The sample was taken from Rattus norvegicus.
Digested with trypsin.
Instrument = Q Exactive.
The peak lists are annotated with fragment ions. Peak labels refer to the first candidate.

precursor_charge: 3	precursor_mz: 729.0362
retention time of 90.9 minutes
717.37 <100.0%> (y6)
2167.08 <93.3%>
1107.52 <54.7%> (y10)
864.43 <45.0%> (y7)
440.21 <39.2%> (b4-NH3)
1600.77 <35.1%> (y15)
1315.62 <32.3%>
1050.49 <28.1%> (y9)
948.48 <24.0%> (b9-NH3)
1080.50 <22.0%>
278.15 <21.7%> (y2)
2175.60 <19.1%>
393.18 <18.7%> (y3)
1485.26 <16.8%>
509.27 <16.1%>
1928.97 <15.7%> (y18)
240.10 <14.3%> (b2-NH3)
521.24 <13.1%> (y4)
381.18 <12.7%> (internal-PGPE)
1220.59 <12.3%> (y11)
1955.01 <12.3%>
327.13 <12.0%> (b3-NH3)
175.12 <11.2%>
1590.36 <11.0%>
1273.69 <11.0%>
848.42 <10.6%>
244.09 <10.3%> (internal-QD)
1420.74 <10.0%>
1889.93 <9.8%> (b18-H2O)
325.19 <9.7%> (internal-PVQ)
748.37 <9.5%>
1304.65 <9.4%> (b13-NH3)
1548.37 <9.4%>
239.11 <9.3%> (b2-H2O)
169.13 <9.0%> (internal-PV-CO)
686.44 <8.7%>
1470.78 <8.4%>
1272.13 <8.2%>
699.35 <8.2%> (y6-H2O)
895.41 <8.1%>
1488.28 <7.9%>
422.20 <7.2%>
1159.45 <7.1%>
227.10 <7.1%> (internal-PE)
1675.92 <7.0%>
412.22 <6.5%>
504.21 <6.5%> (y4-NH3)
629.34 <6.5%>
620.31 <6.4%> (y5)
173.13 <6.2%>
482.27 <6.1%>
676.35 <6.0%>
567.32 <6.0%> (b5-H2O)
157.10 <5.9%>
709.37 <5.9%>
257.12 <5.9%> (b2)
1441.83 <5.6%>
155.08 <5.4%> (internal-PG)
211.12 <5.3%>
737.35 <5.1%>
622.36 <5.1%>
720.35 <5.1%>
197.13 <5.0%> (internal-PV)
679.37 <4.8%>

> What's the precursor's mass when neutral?
2184.087 Da, calculated as (m/z − 1.00728) × 3.

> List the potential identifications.
QQSIKPGPELGGEFPVQDMK [99%]